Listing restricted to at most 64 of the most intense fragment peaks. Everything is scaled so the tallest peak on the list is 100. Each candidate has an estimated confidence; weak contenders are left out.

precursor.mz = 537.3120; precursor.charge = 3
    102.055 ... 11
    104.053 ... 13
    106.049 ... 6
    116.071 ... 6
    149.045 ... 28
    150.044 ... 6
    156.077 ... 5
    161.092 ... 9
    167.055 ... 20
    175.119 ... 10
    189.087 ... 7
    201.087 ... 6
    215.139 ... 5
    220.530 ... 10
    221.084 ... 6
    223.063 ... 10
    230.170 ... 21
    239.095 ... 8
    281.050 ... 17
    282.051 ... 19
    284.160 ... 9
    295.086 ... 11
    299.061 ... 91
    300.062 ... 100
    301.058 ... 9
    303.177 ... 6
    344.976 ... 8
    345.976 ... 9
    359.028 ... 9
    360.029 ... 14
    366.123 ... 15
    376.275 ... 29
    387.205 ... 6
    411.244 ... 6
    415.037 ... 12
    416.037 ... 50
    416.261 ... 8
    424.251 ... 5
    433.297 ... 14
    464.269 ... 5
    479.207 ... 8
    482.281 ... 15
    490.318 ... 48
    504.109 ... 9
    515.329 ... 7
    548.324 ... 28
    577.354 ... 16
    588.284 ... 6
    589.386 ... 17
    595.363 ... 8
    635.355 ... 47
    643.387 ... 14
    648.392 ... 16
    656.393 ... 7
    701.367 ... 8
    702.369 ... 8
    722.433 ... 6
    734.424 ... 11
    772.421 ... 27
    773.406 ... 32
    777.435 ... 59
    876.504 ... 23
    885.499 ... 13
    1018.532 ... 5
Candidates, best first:
1) (+229.16)-YAIAEVVSGDK(+229.16) [0.98]
Mods: a TMT 6/10/11-plex tag on the N-terminus and a TMT 6/10/11-plex tag on K11
Elemental formula: C67[13C]8H122N14[15N]2O22
Mass error: +0.8 ppm
Explained intensity: 25%
Bond coverage: 8 of 10
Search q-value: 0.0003
Precursor neutral mass: 1608.914 Da
Stretches of unproven order: Y1-A2, G9-D10
Peak labels:
immonium E 102.055
cleaved tag 230.170
y1 376.275
b2 464.269
y3 548.324
b3 577.354
y4 635.355
b4 648.392
y5 734.424
b5 777.435
b6 876.504

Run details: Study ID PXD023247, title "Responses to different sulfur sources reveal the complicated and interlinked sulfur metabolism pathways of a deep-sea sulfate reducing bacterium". Species: Oceanidesulfovibrio marinus. Digestion enzyme: trypsin. These are HCD spectra acquired on Q Exactive Plus.